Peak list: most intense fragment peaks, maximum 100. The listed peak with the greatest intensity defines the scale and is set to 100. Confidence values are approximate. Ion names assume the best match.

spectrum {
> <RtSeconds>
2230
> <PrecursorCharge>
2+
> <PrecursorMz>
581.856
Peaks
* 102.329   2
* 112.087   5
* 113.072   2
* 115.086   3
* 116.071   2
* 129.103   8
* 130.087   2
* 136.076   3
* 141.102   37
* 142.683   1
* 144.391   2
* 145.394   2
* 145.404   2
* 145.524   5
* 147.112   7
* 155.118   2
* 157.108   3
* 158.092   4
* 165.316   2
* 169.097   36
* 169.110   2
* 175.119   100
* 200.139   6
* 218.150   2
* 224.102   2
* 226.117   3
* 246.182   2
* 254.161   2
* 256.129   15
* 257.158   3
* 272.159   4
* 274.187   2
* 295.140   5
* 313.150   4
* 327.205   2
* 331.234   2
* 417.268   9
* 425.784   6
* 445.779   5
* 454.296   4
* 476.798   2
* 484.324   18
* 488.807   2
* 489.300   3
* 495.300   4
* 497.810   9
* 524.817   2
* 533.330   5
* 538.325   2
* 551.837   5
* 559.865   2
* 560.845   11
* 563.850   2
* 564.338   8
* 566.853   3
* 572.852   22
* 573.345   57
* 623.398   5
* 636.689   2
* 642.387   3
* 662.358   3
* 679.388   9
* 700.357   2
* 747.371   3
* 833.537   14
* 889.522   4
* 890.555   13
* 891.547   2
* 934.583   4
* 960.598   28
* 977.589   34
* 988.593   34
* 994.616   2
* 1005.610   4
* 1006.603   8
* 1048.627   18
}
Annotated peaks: y1 +R (175.119); y2 +V (274.187); y4 +PI (484.324); y7++ +PIR (425.784); y8++ +G (454.296); y9 +S (994.616); y9++ (497.810); y10++ +A (533.330); b2 +PA (169.097); b3 +S (256.129); b4 +G (313.150); b7 +PIR (679.388); b9 +PI (889.522); b10 +V (988.593); y1-H2O (157.108); y1-NH3 (158.092); y2-NH3 (257.158); y5-NH3 (623.398); y7-NH3 (833.537); y7-NH3++ (417.268); y8-NH3 (890.555); y8-NH3++ (445.779); y9-NH3 (977.589); y9-H2O++ (488.807); y9-NH3++ (489.300); y10-NH3 (1048.627); y10-NH3++ (524.817); b4-H2O (295.140); b7-NH3 (662.358); a2 (141.102); a10 (960.598); p-H2O++ (572.852); p-NH3++ (573.345); int RP (254.161); R-NH3 immonium (112.087)
Likeliest peptide: PASGPIRPIVR
ID confidence: probable, 90%
Also possible: none in contention
Mods: none
Chemical formula: C52H91N17O13
Monoisotopic mass: 1161.6982 Da
Backbone bonds with an ion: 7 of 10
Precursor neutral mass: 1161.697 Da
Residues whose order the peaks leave open: P5-R7, P8-I9

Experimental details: Species of origin: Mus musculus. Experimental condition: strain: E14 mouse embryonic stem cells; material: cell lysate; genotype: stable expression of human PADI4; extract: cyclic peptide pull-down. Proteolysis was carried out with trypsin. The mass spectrometer used was Q Exactive, with HCD as the fragmentation method.